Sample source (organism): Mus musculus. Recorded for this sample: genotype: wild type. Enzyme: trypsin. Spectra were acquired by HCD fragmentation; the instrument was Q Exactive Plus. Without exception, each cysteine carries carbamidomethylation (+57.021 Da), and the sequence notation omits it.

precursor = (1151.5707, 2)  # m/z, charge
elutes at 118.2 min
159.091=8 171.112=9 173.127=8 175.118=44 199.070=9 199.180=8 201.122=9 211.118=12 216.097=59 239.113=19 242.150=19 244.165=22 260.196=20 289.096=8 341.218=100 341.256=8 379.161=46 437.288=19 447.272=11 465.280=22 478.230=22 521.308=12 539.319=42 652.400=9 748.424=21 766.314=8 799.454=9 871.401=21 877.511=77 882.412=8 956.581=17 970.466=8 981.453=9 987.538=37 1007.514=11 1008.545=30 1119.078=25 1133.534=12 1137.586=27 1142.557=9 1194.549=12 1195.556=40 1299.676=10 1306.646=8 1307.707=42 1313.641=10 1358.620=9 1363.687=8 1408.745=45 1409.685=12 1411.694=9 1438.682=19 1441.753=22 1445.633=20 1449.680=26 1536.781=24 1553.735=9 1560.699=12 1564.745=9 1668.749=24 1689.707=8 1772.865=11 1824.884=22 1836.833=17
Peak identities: 171.112 (internal GL) | 199.070 (b2-NH3) | 216.097 (b2) | 242.150 (internal QL) | 244.165 (y2) | 289.096 (internal CQ) | 341.218 (y3) | 379.161 (b3) | 478.230 (b4) | 521.308 (y5-H2O) | 539.319 (y5) | 652.400 (y6) | 766.314 (b6) | 877.511 (y8) | 1008.545 (y9) | 1137.586 (y10) | 1142.557 (parent-H2O 2+) | 1307.707 (y12) | 1408.745 (y13) | 1536.781 (y14) | 1824.884 (y16)
Likeliest peptide: SQYVCQQTGLEMPQLPTPPK (99%)
Chemical formula: C100H160N26O32S2
Calculated mass: 2301.1133 Da
Precursor error: +5.9 ppm
Intensity explained: 49%
Bonds covered: 13 of 19
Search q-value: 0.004
Source protein: MICOS complex subunit MIC13 (Micos13, Q8R404)